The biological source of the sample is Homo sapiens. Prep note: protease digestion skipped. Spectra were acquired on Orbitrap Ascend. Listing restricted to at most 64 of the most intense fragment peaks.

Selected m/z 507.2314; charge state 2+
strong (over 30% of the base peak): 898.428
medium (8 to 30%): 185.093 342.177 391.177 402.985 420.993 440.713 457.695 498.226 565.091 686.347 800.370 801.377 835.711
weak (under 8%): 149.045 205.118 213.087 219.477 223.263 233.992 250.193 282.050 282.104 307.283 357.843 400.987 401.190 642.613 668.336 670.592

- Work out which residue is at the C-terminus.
  Valine, symbol V.

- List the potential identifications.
    DPDSKEHSV | secure

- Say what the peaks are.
    185.093 a2
  205.118 y2
  213.087 b2
  342.177 y3
  401.190 y7^2
  440.713 y8-H2O^2
  498.226 p-H2O^2
  668.336 y6-H2O
  686.347 y6
  801.377 y7
  898.428 y8

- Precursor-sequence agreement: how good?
  The m/z calculates to 507.2304, so the error is +2.1 ppm.